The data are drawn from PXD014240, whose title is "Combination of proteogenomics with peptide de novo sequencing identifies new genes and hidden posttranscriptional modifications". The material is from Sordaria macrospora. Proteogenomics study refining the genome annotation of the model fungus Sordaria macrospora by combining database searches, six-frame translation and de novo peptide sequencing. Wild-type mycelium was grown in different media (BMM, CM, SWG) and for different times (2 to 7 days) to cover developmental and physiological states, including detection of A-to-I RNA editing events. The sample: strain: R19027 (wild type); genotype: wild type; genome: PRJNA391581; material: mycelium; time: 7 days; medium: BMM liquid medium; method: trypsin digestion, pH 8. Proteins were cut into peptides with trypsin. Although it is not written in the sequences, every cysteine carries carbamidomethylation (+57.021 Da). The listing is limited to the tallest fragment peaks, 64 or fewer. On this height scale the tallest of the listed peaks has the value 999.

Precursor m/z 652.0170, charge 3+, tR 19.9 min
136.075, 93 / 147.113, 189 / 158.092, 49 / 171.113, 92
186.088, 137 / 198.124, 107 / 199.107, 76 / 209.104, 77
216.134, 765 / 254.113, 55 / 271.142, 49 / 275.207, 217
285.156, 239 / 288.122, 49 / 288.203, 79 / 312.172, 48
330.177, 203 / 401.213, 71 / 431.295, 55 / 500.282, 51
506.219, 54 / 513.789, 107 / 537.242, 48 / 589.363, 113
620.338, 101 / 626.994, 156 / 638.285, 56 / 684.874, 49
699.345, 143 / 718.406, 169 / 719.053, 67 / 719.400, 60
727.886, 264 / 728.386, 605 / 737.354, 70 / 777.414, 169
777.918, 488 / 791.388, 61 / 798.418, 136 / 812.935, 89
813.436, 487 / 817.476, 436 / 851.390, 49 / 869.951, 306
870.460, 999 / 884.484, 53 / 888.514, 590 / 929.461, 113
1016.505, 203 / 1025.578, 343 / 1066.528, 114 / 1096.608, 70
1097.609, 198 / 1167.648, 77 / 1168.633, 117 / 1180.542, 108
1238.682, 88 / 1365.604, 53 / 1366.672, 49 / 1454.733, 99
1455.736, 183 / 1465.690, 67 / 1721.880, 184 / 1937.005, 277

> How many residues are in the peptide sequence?
Residues: 20.

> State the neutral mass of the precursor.
Subtract 1.00728 from the m/z and multiply the result by 3: 1953.029 Da.

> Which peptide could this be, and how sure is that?
SKNAVSEAAAHAVEASGVKK, probability 0.99

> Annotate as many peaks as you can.
b2 = 216.134, y9 = 888.514, y8 = 817.476, y10 = 1025.578, y18^2 = 869.951, y15^2 = 727.886, b6-H2O^2 = 285.156, y2 = 275.207, b3 = 330.177, y1 = 147.113, y18-NH3 = 1721.880, y7 = 718.406, y16^2 = 777.414, int NA = 186.088, b11 = 1066.528, y6 = 589.363, b10 = 929.461, b2-H2O = 198.124, int AV = 171.113, y17^2 = 812.935, y13 = 1238.682, y12 = 1167.648, int AH = 209.104, b2-NH3 = 199.107, b4 = 401.213, y11 = 1096.608, y4 = 431.295, b5 = 500.282, int NA-CO = 158.092

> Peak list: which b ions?
b2, b3, b4, b5, b10 and b11.

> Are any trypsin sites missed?
2 left uncut: after K2 and K19.